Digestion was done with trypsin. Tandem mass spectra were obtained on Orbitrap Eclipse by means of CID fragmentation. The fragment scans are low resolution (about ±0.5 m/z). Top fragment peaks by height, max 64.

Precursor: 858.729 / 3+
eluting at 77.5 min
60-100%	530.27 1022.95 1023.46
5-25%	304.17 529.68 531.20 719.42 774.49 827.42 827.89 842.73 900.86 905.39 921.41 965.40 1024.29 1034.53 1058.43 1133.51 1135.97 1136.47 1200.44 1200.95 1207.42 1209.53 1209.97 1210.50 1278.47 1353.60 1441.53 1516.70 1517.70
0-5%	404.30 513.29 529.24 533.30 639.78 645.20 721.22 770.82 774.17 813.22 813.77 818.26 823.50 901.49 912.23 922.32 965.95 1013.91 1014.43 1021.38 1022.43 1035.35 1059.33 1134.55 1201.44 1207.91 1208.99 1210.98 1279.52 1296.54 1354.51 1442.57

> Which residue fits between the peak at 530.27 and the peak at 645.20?
The step is 114.93; aspartate (D) has residue mass 115.03 and matches it.

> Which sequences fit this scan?
(tmtpro)-VEWGEEVYGYHFEDPEER
Chance of being right: 99%

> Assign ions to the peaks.
b14 2+ 1022.95, y4 530.27, y7 921.41, b16 2+ 1135.97, b7 1133.51, b10 1516.70, b6 1034.53, b11 2+ 827.42, y4 13C 531.20, b13 2+ 965.40, y8 1058.43, y2 304.17, y10 1278.47, b17 2+ 1200.44, b3 719.42, b5 905.39, b12 2+ 900.86, y11 1441.53, b9 1353.60, b10 13C 1517.70, y10 13C 1279.52, y5 645.20, y11 13C 1442.57, y10 2+ 639.78, y11 2+ 721.22, b6 13C 1035.35, b8 1296.54, y8 13C 1059.33, b2 533.30, y7 13C 922.32, b9 13C 1354.51, y16 2+ 1021.38, b1 404.30, b7 13C 1134.55, y12 2+ 770.82, y4-NH3 513.29

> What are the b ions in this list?
b1, b2, b3, b5, b6, b7, b8, b9, b10, b11, b12, b13, b14, b16 and b17.

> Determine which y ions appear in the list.
y2, y4, y5, y7, y8, y10, y11, y12 and y16.